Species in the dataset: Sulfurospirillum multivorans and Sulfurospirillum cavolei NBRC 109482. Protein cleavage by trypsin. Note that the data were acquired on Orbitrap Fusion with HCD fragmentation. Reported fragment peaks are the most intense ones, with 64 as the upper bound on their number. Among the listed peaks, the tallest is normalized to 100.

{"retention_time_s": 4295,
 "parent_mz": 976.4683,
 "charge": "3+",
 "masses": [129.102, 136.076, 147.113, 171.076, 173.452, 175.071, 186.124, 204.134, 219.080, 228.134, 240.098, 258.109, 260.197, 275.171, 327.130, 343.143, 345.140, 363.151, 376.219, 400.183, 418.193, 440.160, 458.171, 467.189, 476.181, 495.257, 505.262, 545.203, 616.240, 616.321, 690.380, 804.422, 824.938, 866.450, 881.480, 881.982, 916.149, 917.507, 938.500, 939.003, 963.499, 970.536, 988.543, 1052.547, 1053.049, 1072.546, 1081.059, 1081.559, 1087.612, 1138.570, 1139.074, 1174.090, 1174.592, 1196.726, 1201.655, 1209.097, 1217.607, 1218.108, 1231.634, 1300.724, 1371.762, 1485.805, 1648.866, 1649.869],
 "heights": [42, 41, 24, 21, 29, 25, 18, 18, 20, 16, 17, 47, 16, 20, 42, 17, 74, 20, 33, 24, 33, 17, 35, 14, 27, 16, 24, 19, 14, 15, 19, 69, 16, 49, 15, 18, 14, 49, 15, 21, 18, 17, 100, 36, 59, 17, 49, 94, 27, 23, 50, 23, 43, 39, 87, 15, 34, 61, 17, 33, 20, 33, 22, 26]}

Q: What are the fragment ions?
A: 129.102 [y1-H2O], 136.076 [imm Y], 147.113 [y1], 175.071 [b2], 186.124 [y2-H2O], 204.134 [y2], 219.080 [int. SM], 228.134 [int. NL], 258.109 [b3-H2O], 275.171 [y3], 343.143 [int. PMN], 345.140 [b4-H2O], 363.151 [b4], 376.219 [y4], 476.181 [b5-H2O], 505.262 [y5], 690.380 [y6], 804.422 [y7], 824.938 [y15^2+], 881.480 [y16^2+], 881.982 [y16^2+ isotope], 917.507 [y8], 938.500 [y17^2+], 939.003 [y17^2+ isotope], 970.536 [y9-H2O], 988.543 [y9], 1052.547 [y19^2+], 1053.049 [y19^2+ isotope], 1072.546 [y20-NH3^2+], 1081.059 [y20^2+], 1081.559 [y20^2+ isotope], 1087.612 [y10], 1138.570 [y21^2+], 1139.074 [y21^2+ isotope], 1174.090 [y22^2+], 1174.592 [y22^2+ isotope], 1201.655 [y11], 1209.097 [y23-NH3^2+], 1217.607 [y23^2+], 1218.108 [y23^2+ isotope], 1300.724 [y12], 1371.762 [y13], 1485.805 [y14], 1648.866 [y15], 1649.869 [y15 isotope]

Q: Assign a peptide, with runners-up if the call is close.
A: SSTSMSADGPMNLYNAVNVAINK[+57.0215]ETAGK
Match confidence: 90%

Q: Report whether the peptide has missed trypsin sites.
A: Zero missed sites.